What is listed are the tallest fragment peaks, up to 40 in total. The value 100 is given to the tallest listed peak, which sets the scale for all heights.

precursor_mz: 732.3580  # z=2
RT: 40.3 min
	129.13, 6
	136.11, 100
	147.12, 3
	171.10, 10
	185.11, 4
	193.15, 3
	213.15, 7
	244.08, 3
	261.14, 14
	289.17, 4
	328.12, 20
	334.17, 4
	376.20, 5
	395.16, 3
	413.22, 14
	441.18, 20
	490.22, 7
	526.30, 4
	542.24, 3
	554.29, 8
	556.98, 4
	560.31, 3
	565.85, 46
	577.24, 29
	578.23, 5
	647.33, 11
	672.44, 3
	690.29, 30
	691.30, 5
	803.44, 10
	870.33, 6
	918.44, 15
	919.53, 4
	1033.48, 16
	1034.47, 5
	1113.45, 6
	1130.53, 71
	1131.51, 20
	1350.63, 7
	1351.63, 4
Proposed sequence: IGYPDDIISNDNK [near certain, 99%]
Chemical formula: C63H98N16O24
Mass error: +5.1 ppm
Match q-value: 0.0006
Order taken from the database: none
Annotation:
	129.13, 6 <y1-H2O>
	136.11, 100 <imm(Y)>
	147.12, 3 <y1>
	171.10, 10 <b2>
	185.11, 4 <?>
	193.15, 3 <?>
	213.15, 7 <?>
	244.08, 3 <y2-NH3>
	261.14, 14 <y2>
	289.17, 4 <?>
	328.12, 20 <?>
	334.17, 4 <b3>
	376.20, 5 <y3>
	395.16, 3 <?>
	413.22, 14 <b4-H2O>
	441.18, 20 <?>
	490.22, 7 <y4>
	526.30, 4 <?>
	542.24, 3 <?>
	554.29, 8 <?>
	556.98, 4 <?>
	560.31, 3 <y5-NH3>
	565.85, 46 <y10²⁺>
	577.24, 29 <y5>
	578.23, 5 <y5 M+1>
	647.33, 11 <y11²⁺>
	672.44, 3 <y6-H2O>
	690.29, 30 <y6>
	691.30, 5 <y6 M+1>
	803.44, 10 <y7>
	870.33, 6 <?>
	918.44, 15 <y8>
	919.53, 4 <y8 M+1>
	1033.48, 16 <y9>
	1034.47, 5 <y9 M+1>
	1113.45, 6 <y10-NH3>
	1130.53, 71 <y10>
	1131.51, 20 <y10 M+1>
	1350.63, 7 <y12>
	1351.63, 4 <y12 M+1>

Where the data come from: The sample was sourced from Sus scrofa domesticus. Recorded for this sample: strain: Duroc; material: seminal plasma extracellular vesicles; method: nano-LC C18, Orbitrap Fusion Lumos, positive mode, data-dependent acquisition. The digesting enzyme was trypsin. Precursor fragmentation: HCD. Fragment tolerance: 0.5 m/z.